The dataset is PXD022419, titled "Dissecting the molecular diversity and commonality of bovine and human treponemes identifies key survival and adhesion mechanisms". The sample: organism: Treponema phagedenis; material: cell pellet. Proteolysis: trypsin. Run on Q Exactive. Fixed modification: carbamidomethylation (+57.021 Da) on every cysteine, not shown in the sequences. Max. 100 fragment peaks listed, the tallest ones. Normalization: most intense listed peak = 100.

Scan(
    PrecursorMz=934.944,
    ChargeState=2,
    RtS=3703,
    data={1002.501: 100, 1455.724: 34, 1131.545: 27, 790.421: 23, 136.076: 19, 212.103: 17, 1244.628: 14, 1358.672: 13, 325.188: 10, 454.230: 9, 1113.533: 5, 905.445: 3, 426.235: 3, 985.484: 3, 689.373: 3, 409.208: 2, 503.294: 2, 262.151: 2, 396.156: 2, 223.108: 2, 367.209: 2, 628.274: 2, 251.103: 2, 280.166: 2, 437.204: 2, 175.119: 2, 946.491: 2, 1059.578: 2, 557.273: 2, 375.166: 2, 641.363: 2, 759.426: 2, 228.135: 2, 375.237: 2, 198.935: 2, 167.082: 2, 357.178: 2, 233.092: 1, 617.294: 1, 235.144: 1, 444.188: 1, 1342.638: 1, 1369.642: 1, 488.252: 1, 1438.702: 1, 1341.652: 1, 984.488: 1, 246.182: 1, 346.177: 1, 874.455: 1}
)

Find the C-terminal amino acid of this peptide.
Arginine, i.e. R.

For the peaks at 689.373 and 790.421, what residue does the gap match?
The separation is 101.048, consistent with threonine (T) at residue mass 101.048.

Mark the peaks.
1002.501 -> y8, 1455.724 -> y12, 1131.545 -> y9, 790.421 -> y6, 136.076 -> imm Y, 212.103 -> int. PN, 1244.628 -> y10, 1358.672 -> y11, 325.188 -> int. PNL, 454.230 -> int. PNLE, 1113.533 -> y9-H2O, 905.445 -> y7, 985.484 -> y8-NH3, 689.373 -> y5, 503.294 -> y4, 262.151 -> y2, 396.156 -> b3-H2O, 223.108 -> a2, 628.274 -> int. PDTWQ, 251.103 -> b2, 175.119 -> y1, 557.273 -> y9-H2O 2+, 375.166 -> int. YPN, 228.135 -> int. NL, 375.237 -> y3, 357.178 -> int. NLE, 233.092 -> b2-H2O, 488.252 -> int. YPNL, 1438.702 -> y12-NH3, 1341.652 -> y11-NH3, 984.488 -> y8-H2O

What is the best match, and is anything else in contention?
YSYPNLEPDTWQISR - 99%

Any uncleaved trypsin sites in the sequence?
No, none.

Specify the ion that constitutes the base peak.
m/z: 1002.501 | Ion: y8 | Description: the last 8 residues (PDTWQISR), charge 1+